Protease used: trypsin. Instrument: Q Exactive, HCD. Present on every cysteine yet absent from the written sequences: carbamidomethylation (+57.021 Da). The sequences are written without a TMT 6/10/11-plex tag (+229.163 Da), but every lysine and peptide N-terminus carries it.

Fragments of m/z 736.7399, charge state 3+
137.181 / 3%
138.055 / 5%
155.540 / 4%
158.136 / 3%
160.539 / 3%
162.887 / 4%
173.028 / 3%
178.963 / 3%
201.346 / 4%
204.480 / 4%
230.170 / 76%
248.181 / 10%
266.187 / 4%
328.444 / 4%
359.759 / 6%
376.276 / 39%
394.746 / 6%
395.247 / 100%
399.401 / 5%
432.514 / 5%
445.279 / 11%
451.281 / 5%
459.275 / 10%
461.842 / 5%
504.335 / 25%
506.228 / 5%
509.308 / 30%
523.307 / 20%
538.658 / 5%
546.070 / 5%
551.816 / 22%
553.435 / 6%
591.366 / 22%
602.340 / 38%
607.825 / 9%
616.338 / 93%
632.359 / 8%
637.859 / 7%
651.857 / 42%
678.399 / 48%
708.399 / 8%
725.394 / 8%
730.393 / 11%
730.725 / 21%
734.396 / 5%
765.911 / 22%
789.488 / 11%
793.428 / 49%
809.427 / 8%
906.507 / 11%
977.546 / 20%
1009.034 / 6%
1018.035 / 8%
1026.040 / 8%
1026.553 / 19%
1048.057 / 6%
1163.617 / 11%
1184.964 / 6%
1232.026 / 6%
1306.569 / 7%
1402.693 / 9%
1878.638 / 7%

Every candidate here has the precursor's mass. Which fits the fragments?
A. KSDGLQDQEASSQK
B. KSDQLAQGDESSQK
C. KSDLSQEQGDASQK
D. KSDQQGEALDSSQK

Final answer: D, KSDQQGEALDSSQK. Number of matched b and y ions: 9 for A, 9 for B, 6 for C and 18 for D.

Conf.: 99%
Annotated peaks: y1 = 376.276, y2 = 504.335, y3 = 591.366, y4 = 678.399, y5 = 793.428, y6 = 906.507, y7 = 977.546, y9 = 1163.617, b3 = 789.488, b3²⁺ = 395.247, b4²⁺ = 459.275, b5²⁺ = 523.307, b6²⁺ = 551.816, b7²⁺ = 616.338, b8²⁺ = 651.857, b9²⁺ = 708.399, b10²⁺ = 765.911, b11²⁺ = 809.427, y11-NH3 = 1402.693, b7-NH3²⁺ = 607.825, whole tag = 230.170